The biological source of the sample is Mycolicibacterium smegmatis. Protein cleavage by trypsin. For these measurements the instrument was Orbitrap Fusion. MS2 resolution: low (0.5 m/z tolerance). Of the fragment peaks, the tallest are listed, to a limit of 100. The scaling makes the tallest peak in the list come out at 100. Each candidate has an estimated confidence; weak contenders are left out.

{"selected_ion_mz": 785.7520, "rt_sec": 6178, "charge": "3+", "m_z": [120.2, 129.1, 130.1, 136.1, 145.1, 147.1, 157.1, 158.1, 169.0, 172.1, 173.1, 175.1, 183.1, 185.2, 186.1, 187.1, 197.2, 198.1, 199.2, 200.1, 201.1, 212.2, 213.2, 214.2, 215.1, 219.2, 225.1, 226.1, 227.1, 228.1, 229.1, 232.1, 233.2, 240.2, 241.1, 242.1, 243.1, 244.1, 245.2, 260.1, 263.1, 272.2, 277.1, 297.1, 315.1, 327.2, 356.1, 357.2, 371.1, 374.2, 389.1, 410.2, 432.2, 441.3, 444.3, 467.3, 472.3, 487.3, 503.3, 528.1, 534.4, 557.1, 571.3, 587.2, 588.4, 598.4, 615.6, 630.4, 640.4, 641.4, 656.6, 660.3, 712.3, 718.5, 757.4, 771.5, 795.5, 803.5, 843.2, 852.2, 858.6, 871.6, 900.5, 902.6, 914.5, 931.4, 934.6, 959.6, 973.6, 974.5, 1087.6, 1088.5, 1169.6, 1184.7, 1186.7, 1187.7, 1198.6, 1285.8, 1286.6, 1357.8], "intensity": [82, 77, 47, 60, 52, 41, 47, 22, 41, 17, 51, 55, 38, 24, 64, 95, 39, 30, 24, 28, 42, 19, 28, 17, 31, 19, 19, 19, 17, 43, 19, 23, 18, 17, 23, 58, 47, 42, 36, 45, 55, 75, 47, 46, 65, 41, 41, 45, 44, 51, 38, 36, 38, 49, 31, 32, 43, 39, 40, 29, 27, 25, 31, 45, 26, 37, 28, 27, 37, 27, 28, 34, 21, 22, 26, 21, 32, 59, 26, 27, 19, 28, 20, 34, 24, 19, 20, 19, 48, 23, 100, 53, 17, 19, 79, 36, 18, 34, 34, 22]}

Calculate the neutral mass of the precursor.
In daltons, 2354.234, from (m/z − 1.00728) × 3.

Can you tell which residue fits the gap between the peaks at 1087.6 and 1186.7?
The gap comes to 99.1. The residue that fits is valine (V), residue mass 99.1.

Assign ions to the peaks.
[(175.1, "y1"), (432.2, "y4"), (503.3, "y5"), (640.4, "y6"), (803.5, "y7"), (902.6, "y8"), (973.6, "y9"), (1087.6, "y10"), (1186.7, "y11"), (1285.8, "y12"), (129.1, "b2"), (186.1, "b3"), (315.1, "b4"), (598.4, "b7"), (1169.6, "b14"), (858.6, "b19(2+)"), (157.1, "y1-18"), (410.2, "b5-18"), (467.3, "b6-18"), (136.1, "immonium Y"), (974.5, "y9 13C"), (1088.5, "y10 13C"), (1187.7, "y11 13C"), (1286.6, "y12 13C")]

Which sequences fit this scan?
GAGEIGIVGSASAVVNAVYHATGVR
Confidence in the match: secure, 99%
Other contenders: none in contention

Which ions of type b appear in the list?
b2, b3, b4, b7, b14 and b19.

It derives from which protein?
Aldehyde oxidase and xanthine dehydrogenase molybdopterin binding protein (MSMEI_0667, I7FWT1), residues 661 to 685.